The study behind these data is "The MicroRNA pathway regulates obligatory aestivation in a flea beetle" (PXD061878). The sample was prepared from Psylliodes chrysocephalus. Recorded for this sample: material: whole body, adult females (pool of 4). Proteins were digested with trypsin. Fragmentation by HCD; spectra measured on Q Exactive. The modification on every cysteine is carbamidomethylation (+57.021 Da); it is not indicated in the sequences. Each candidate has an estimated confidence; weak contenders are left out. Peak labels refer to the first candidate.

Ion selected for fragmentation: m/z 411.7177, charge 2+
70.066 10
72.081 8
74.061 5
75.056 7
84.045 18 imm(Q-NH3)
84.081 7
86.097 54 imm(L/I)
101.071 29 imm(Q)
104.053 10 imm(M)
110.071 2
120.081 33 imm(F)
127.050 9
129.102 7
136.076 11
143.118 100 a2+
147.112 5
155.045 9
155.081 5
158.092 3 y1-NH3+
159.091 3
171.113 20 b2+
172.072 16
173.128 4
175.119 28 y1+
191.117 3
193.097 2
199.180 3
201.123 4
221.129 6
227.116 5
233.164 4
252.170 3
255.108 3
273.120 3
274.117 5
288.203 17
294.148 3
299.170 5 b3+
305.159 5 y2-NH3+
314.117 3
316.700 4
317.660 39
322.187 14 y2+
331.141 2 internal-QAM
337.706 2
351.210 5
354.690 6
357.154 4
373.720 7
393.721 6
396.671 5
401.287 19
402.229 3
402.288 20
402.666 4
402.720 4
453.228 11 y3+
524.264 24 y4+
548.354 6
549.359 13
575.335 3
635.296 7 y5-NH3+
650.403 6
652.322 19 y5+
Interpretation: GIQAMFR (0.99)
Modifications: none
Elemental formula: C36H59N11O9S
Calculated monoisotopic mass: 821.4218 Da
Mass error: -1.1 ppm
Bond coverage: 5 of 6
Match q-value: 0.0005
Protein's organism: Psylliodes chrysocephalus
Precursor neutral mass: 821.421 Da
Order not fixed by the main ion series: G1-I2